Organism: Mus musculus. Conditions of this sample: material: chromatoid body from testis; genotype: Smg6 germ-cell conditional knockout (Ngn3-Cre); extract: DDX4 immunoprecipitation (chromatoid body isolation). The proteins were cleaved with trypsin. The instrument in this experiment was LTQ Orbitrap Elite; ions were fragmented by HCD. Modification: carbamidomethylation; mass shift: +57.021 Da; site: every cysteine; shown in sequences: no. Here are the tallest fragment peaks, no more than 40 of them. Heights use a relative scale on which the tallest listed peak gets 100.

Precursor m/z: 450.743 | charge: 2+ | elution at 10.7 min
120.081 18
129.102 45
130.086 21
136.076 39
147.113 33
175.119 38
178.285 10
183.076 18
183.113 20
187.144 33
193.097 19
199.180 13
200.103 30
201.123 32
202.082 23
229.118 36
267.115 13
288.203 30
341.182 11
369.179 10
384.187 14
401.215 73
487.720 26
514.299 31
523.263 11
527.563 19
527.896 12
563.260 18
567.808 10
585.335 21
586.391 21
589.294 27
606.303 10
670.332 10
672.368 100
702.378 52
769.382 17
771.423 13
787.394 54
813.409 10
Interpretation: LDSALPER
Certainty: very strong, 99%
Other candidates: none close
Share of listed intensity explained: 41%
Protein: Tudor domain-containing protein 6 (Tdrd6, P61407)
Location: 1278-1285
Observed mass: 899.471 Da
Residues the ladder does not order: P6-E7
Peak assignments: y(1) (175.119), a(2) (201.123), b(2) (229.118), b(4)-H2O (369.179), y(3)-NH3 (384.187), y(3) (401.215), y(4) (514.299), y(5) (585.335), y(6) (672.368), y(7)-H2O (769.382), y(7) (787.394)